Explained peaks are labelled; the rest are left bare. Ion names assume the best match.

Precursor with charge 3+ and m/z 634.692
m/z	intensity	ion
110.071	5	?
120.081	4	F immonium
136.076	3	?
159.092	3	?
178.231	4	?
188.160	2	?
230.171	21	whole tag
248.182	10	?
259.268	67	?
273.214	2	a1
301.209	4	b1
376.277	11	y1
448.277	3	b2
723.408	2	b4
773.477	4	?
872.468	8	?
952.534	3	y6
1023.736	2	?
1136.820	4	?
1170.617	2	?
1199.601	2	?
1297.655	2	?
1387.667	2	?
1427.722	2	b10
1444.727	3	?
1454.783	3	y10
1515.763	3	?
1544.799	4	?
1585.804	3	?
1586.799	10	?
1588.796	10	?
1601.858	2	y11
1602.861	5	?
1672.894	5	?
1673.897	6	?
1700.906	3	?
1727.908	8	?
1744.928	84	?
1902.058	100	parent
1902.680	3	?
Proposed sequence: [TMT6plex]-AFFQLNPEQTVK[TMT6plex] and a sodium ion in place of a proton (+21.982 Da), position not fixed by the fragments
Conf.: 0.40
Next best: another sequence or form - 0.60
Measured neutral mass: 1901.054 Da

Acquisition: Biological source: Bacillus subtilis PY79. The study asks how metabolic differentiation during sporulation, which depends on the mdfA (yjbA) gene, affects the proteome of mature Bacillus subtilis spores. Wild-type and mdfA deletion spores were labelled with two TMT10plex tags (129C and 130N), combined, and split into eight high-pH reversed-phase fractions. Sample details: strain: PY79; material: mature spores; extract: high pH reversed-phase peptide fraction; fraction: 7. The digesting enzyme was trypsin. For these measurements the instrument was Orbitrap Fusion.